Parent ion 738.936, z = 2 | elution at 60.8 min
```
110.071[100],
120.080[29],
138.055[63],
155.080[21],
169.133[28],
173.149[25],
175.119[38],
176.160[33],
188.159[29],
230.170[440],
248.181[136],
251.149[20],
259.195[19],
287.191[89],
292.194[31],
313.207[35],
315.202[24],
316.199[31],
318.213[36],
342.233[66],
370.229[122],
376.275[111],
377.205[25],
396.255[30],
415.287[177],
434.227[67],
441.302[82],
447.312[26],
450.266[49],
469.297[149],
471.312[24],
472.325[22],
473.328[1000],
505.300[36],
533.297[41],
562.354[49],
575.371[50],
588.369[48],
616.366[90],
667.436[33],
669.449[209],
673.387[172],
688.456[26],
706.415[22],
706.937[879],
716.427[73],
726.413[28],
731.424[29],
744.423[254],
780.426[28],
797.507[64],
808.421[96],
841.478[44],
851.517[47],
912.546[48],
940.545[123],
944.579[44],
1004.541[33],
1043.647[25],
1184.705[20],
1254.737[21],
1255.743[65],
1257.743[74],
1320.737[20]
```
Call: [TMT6plex]-GM[Oxidation]VFGAPVPK[TMT6plex]
ID confidence: secure, 99%
Calculated monoisotopic mass: 1475.8576 Da
Source protein: Structural maintenance of chromosomes flexible hinge domain-containing protein 1 (Smchd1, Q6P5D8)
Observed mass: 1475.857 Da
Order taken from the database: G5-A6, P7-V8
Peak identities: 473.33 y2, 706.94 parent-CH4SO 2+, 230.17 tag ion, 744.42 b6-CH4SO, 669.45 y4, 673.39 b5-CH4SO, 469.30 b3-CH4SO, 940.55 b8-CH4SO, 370.23 b2-CH4SO, 376.28 y1, 808.42 b6, 616.37 b4-CH4SO, 287.19 b1, 434.23 b2, 797.51 y6, 944.58 y7, 841.48 b7-CH4SO, 533.30 b3, 505.30 a3, 1004.54 b8, 120.08 Imm-F, 780.43 a6, 1043.65 y8, 259.20 a1

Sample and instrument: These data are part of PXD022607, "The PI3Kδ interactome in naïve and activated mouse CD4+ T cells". Species: Mus musculus. Conditions of this sample: material: CD4+ T cell blasts; extract: streptavidin affinity purification; mixed: p110δ-AviTag vs control pull-down, unstimulated vs TCR-stimulated. enzyme=trypsin. MS2 spectra: HCD, acquired on Q Exactive Plus.